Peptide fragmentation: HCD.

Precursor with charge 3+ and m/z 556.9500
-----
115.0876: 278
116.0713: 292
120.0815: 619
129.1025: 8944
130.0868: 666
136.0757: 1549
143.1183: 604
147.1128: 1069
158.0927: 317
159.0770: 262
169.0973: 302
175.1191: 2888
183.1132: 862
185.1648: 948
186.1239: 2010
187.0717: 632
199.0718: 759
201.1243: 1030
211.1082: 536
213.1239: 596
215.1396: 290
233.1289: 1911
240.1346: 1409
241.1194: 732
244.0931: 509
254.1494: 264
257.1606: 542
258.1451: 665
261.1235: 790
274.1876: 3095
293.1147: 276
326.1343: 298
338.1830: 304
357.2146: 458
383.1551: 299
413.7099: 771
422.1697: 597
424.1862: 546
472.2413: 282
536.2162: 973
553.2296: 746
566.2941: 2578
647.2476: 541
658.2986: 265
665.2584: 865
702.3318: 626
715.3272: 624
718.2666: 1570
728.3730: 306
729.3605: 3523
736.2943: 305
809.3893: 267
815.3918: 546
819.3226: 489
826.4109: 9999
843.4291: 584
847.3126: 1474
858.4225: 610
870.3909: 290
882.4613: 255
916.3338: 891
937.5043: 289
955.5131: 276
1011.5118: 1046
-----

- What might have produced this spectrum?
  KEVDGEGKPYYEVR (0.90)

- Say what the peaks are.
  175.1191 y1 | 274.1876 y2 | 566.2941 y4 | 729.3605 y5 | 826.4109 y6 | 413.7099 y6^2 | 258.1451 b2 | 357.2146 b3 | 472.2413 b4 | 715.3272 b7 | 843.4291 b8 | 158.0927 y1-NH3 | 257.1606 y2-NH3 | 809.3893 y6-NH3 | 240.1346 b2-H2O | 241.1194 b2-NH3 | 159.0770 internal GE-CO | 186.1239 internal GK | 187.0717 internal GE | 233.1289 internal PY-CO | 244.0931 internal GEG | 261.1235 internal PY | 293.1147 internal YE | 424.1862 internal PYY | 553.2296 internal PYYE | 136.0757 Y immonium

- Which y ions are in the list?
  y1, y2, y4, y5 and y6.

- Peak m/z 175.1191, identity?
  Ion y1 is the peak at m/z 175.1191: the last residue (R), charge 1+.